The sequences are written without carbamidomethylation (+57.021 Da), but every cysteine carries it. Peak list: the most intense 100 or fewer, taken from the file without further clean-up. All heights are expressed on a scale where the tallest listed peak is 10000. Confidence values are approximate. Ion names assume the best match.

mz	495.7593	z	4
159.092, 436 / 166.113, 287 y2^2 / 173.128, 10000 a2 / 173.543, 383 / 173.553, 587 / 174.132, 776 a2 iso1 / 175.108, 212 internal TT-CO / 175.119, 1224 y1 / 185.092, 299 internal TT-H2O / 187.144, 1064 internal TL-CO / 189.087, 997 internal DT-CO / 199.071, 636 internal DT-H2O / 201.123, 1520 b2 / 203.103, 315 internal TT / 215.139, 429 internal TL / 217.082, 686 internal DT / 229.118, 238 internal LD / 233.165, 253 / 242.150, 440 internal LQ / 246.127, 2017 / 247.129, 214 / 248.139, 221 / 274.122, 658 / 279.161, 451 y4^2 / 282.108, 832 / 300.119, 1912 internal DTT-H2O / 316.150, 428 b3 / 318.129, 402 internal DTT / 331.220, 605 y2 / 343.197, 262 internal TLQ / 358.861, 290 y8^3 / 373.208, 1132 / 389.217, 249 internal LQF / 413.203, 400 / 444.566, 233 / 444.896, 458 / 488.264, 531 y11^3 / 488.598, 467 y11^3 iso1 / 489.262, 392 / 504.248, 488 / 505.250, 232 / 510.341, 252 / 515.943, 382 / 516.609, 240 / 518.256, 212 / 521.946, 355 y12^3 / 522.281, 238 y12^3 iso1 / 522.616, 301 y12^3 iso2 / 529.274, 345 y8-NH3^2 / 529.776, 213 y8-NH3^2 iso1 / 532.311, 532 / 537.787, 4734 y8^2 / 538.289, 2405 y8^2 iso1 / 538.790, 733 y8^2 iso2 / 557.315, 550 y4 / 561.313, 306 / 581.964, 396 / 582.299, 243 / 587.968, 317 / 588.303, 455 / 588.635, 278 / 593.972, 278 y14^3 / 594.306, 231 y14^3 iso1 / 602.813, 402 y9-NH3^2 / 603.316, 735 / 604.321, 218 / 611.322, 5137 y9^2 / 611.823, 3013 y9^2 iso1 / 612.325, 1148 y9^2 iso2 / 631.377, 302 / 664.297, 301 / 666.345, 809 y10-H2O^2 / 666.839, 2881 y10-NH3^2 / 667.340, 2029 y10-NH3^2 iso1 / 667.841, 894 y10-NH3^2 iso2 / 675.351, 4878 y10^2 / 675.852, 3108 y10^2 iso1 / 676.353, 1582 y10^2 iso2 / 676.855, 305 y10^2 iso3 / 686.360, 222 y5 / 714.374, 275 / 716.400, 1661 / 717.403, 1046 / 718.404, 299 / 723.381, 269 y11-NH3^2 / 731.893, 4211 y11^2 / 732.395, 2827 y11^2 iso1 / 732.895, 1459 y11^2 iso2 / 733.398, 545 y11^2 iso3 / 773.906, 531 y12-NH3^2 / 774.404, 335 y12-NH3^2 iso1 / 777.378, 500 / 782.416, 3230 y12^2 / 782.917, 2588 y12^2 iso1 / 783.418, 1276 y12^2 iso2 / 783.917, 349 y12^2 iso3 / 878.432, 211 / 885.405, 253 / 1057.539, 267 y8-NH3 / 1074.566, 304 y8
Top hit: SLDTTLQFPYKEPERR [99%]
Mods: none; Theoretical neutral mass: 1979.0112 Da; Mass error: -1.6 ppm; Intensity explained: 81%; Backbone bonds with an ion: 11 of 15; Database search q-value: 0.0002; Taxon: Mus musculus; Observed mass: 1979.008 Da

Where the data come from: The sample originates from Mus musculus. Sample conditions: material: macrophage protein extract; treatment: LPS stimulation overnight; dose: 500 ng/ml LPS; extract: immunoprecipitation with biotinylated monoclonal antibody. Proteins were digested with trypsin. Mass spectrometer Orbitrap Fusion Lumos, fragmentation HCD.